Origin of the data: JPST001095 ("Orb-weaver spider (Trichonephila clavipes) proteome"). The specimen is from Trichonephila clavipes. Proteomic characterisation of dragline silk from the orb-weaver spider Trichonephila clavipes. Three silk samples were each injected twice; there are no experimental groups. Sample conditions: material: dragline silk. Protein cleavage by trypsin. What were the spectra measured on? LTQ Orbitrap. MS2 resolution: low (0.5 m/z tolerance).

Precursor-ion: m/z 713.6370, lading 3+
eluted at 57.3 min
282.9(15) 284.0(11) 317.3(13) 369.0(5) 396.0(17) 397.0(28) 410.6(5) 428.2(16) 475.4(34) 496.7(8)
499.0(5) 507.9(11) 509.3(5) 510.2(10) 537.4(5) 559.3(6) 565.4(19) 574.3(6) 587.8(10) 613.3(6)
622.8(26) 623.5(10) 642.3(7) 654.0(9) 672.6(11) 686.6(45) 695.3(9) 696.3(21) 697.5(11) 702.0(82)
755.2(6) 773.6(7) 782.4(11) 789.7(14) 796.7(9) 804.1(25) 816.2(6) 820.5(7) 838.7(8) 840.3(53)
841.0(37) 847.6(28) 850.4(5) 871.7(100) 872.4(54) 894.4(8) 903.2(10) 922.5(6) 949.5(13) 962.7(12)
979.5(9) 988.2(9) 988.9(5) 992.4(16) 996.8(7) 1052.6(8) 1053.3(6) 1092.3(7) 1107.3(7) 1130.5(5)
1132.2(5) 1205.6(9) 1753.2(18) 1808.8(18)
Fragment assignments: y16++ or b16++ (847.6); b12-H2O++ (622.8); b11-H2O++ or y16+++ (565.4); y17 (1808.8); b4-H2O or y4-H2O (428.2); y9 (992.4); y3 (317.3); y18++ (962.7); b10-H2O++ (507.9); b17-H2O++ or b17-NH3++ (903.2); b19-H2O++ (988.2); y11-NH3 (1205.6); y9++ (496.7); y7 (820.5); y10 (1107.3); y18+++ (642.3); y5 (559.3); b11++ (574.3); y14++ (755.2); b6-H2O (613.3); b11-NH3 (1130.5); y7++ (410.6)
Best match: QSDDGKDGNDDN[Deamidated]GNM[Oxidation]LEGLK [0.95]
Modifications: deamidation on N12 and oxidation on M15 | Monoisotopic mass: 2137.8706 Da | Precursor error: +8.7 ppm | Bonds covered: 8 of 19 | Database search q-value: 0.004 | Order not shown by the fragments: Q1-S2, D4-K6, D7-D10, N12-G13, N14-M15, L16-E17, G18-K20